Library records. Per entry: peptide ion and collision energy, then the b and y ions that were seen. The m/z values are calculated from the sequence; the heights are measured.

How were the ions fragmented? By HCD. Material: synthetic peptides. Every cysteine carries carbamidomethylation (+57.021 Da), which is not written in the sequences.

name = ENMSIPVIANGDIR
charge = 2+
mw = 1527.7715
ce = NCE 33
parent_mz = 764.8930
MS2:
175.119; 600 <y1>,
244.093; 2600 <b2>,
288.203; 3501 <y2>,
375.133; 800 <b3>,
460.251; 1100 <y4>,
462.165; 700 <b4>,
477.772; 300 <y9++>,
574.294; 200 <y5>,
645.331; 700 <y6>,
758.416; 700 <y7>,
857.484; 200 <y8>,
954.537; 10000 <y9>,
1067.621; 400 <y10>,
1154.653; 500 <y11>,
1285.693; 200 <y12>
END

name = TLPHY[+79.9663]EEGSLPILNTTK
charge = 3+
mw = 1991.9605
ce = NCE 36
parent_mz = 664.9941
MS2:
147.113; 1500 <y1>,
215.139; 1700 <b2>,
248.160; 900 <y2>,
349.208; 1200 <y3>,
393.740; 3999 <y7++>,
449.251; 300 <b4>,
463.251; 2600 <y4>,
576.335; 5200 <y5>,
689.419; 2900 <y6>,
692.280; 900 <b5>,
786.472; 10000 <y7>,
821.323; 700 <b6>,
899.556; 500 <y8>,
950.366; 600 <b7>,
1007.387; 1000 <b8>,
1094.419; 1100 <b9>,
1207.503; 200 <b10>
END

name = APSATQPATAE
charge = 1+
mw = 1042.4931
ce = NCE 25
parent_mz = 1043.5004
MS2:
488.235; 7500 <y5>,
556.273; 10000 <b6>,
616.294; 1600 <y6>,
653.325; 700 <b7>,
717.341; 900 <y7>,
724.362; 2100 <b8>,
788.378; 500 <y8>,
825.410; 3701 <b9>,
896.447; 5298 <b10>
END

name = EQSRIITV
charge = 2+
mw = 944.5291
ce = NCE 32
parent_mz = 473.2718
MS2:
118.086; 9175 <y1>,
219.134; 10000 <y2>,
501.242; 3506 <b4>,
614.326; 4434 <b5>,
688.435; 5981 <y6>,
727.410; 5361 <b6>,
828.457; 2991 <b7>
END

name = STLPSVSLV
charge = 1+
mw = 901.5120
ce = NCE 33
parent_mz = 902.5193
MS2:
189.087; 921 <b2>,
231.170; 1184 <y2>,
302.171; 1842 <b3>,
318.202; 789 <y3>,
399.224; 658 <b4>,
417.271; 526 <y4>,
486.256; 658 <b5>,
504.303; 263 <y5>,
585.324; 526 <b6>,
601.356; 10000 <y6>,
672.356; 395 <b7>,
714.440; 921 <y7>
END

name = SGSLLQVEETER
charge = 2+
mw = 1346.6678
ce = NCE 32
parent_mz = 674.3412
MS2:
145.061; 600 <b2>,
175.119; 2500 <y1>,
232.093; 3000 <b3>,
304.162; 300 <y2>,
345.177; 1801 <b4>,
405.209; 900 <y3>,
458.261; 800 <b5>,
534.252; 1400 <y4>,
586.320; 300 <b6>,
663.294; 4700 <y5>,
685.388; 200 <b7>,
762.363; 7300 <y6>,
890.421; 10000 <y7>,
1003.505; 7300 <y8>,
1116.589; 900 <y9>,
1203.622; 200 <y10>
END

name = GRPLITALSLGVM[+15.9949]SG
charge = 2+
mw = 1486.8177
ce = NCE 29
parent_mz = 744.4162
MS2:
163.071; 700 <y2>,
214.130; 1200 <b2>,
310.107; 10000 <y3>,
409.175; 1000 <y4>,
411.763; 500 <b8++>,
424.267; 700 <b4>,
455.279; 1500 <b9++>,
466.197; 1801 <y5>,
511.821; 500 <b10++>,
537.351; 2900 <b5>,
540.332; 4800 <b11++>,
579.281; 1500 <y6>,
589.866; 1500 <b12++>,
638.398; 1000 <b6>,
663.384; 1600 <b13++>,
666.313; 1400 <y7>,
706.900; 500 <b14++>,
709.436; 2100 <b7>,
779.397; 400 <y8>,
822.520; 5400 <b8>,
850.434; 200 <y9>,
909.552; 3799 <b9>,
951.482; 400 <y10>,
1022.636; 6001 <b10>,
1079.657; 6602 <b11>,
1178.726; 8599 <b12>,
1274.702; 300 <y13>,
1325.761; 400 <b13>
END

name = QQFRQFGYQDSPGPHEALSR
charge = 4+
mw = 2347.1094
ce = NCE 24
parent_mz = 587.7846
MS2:
257.124; 100 <b2>,
405.217; 200 <y7++>,
431.878; 200 <y12+++>,
433.728; 200 <y8++>,
446.272; 100 <y4>,
482.254; 1100 <y9++>,
486.232; 200 <y13+++>,
525.770; 1400 <y10++>,
560.294; 100 <b4>,
575.315; 200 <y5>,
583.283; 10000 <y11++>,
647.313; 1100 <y12++>,
648.982; 200 <y17+++>,
698.005; 600 <y18+++>,
728.844; 600 <y13++>,
740.691; 200 <y19+++>,
757.355; 900 <y14++>,
963.501; 200 <y9>
END

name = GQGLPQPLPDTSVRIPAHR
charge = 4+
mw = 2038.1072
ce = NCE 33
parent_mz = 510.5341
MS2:
175.119; 1000 <y1>,
186.087; 700 <b2>,
243.109; 800 <b3>,
356.193; 900 <b4>,
416.898; 400 <y11+++>,
453.246; 300 <b5>,
480.268; 300 <y4>,
518.804; 3000 <y9++>,
576.318; 500 <y10++>,
581.304; 1700 <b6>,
624.844; 10000 <y11++>,
678.357; 300 <b7>,
681.386; 500 <y12++>,
729.912; 4900 <y13++>
END